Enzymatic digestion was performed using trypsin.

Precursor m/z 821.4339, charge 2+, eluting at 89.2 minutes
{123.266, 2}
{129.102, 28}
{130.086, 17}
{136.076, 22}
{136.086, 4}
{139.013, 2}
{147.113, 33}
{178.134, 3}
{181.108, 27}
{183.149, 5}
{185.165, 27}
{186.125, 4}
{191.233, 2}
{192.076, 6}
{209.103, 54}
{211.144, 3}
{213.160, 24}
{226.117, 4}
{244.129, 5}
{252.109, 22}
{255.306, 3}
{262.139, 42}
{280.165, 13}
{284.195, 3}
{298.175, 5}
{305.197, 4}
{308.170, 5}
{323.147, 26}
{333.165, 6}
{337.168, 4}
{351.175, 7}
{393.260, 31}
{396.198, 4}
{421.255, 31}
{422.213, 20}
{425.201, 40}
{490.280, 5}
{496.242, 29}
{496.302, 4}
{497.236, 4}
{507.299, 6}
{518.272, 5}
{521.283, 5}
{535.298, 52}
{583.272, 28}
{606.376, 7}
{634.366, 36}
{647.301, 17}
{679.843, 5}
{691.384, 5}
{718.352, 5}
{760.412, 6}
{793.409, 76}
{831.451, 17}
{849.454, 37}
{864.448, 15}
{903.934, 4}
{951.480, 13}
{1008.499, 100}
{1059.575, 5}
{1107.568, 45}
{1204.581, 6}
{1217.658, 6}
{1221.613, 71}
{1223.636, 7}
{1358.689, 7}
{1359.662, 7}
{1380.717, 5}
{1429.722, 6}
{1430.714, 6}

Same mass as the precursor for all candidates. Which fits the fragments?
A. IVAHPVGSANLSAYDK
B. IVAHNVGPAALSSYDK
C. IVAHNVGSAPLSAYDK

C

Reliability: secure
Marked peaks:
y1-H2O: 129.10
y1-NH3: 130.09
imm Y: 136.08
y1: 147.11
int. AH-CO: 181.11
int. PL-CO: 183.15
a2: 185.17
int. AH: 209.10
int. PL: 211.14
b2: 213.16
y2-H2O: 244.13
int. HN: 252.11
y2: 262.14
int. PLS-H2O: 280.17
b3: 284.20
int. PLS: 298.18
int. VAH: 308.17
int. AHN: 323.15
int. HNV: 351.18
a4: 393.26
b4: 421.26
int. VAHN: 422.21
y3: 425.20
y4: 496.24
b5-NH3: 518.27
b5: 535.30
y5: 583.27
b6: 634.37
int. PLSAYD: 647.30
y13^2: 679.84
b7: 691.38
b8-H2O: 760.41
y7: 793.41
b9-H2O: 831.45
b9: 849.45
y8: 864.45
y9: 951.48
y10: 1008.50
b11: 1059.58
y11: 1107.57
y12-NH3: 1204.58
b13: 1217.66
y12: 1221.61
y13: 1358.69
b14: 1380.72
y14: 1429.72
y14 13C: 1430.71